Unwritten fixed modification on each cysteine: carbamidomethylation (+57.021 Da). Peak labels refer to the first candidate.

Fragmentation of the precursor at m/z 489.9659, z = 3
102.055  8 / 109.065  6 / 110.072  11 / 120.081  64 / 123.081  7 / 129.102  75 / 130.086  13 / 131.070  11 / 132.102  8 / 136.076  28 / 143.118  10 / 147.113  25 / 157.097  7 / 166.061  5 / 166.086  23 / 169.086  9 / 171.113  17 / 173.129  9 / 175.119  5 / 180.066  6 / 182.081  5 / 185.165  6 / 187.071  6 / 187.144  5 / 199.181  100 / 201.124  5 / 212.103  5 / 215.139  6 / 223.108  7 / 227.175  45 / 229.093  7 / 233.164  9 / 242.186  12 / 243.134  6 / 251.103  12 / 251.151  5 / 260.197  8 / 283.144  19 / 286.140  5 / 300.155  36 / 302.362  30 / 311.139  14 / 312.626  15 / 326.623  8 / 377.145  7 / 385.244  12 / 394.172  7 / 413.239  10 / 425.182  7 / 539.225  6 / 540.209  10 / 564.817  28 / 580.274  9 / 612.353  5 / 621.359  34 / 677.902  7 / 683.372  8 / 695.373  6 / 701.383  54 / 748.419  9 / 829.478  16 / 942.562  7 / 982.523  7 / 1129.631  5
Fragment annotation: 102.055 [E immonium], 129.102 [y1-H2O+], 130.086 [y1-NH3+], 147.113 [y1+], 199.181 [a2+], 201.124 [y4-NH3++], 227.175 [b2+], 242.186 [y2-H2O+], 260.197 [y2+], 300.155 [internal LGE], 413.239 [internal LLGE], 564.817 [y11++], 612.353 [y12-H2O++], 621.359 [y12++], 677.902 [y13++], 683.372 [y7-H2O+], 701.383 [y7+], 829.478 [y8+], 942.562 [y9+]
Match: LLLGEIKPDAGTIK (very strong, 99%)
Monoisotopic mass: 1466.8708 Da
Explained intensity: 51%
Backbone bonds with an ion: 8 of 13
Precursor neutral mass: 1466.876 Da
Stretches of unproven order: G4-E5, P8-T12

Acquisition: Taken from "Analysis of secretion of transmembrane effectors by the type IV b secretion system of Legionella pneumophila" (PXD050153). Sample organism: Legionella pneumophila. Digestion was done with trypsin. The instrument was Q Exactive, and the fragmentation method was HCD.